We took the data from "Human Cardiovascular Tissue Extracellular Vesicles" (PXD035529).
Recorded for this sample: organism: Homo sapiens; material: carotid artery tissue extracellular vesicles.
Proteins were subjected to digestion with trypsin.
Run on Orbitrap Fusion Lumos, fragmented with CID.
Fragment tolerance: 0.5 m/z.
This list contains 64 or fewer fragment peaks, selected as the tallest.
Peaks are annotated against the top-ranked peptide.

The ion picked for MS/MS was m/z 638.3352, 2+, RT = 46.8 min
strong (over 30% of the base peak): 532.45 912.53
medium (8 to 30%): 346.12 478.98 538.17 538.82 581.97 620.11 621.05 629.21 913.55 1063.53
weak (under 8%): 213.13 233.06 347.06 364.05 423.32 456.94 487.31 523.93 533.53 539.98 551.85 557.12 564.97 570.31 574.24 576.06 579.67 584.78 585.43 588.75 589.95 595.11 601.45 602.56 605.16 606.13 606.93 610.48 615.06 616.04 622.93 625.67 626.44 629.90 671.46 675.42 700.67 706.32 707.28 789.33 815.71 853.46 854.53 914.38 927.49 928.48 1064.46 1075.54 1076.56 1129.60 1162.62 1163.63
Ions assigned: 487.31 y4; 601.45 y5 +N; 912.53 y8 +PDV; 456.94 y8++; 1075.54 y9 +M(diox); 538.17 y9++; 1162.62 y10 +S; 581.97 y10++; 364.05 b3 +ISM(diox); 675.42 b6 +PDV; 789.33 b7 +N; 1129.60 b10 +LNL; 346.12 b3-H2O; 629.21 parent-H2O++; 913.55 y8 isotope; 1076.56 y9 isotope; 1163.63 y10 isotope
Match: ISM(diox)PDVNLNLK
Conf.: 0.90
Other candidates: -
Share of listed intensity explained: 43%
Bond coverage: 6 of 10
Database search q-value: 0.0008
Taxon: Homo sapiens
Precursor neutral mass: 1274.656 Da
Stretches of unproven order: P4-V6, L8-L10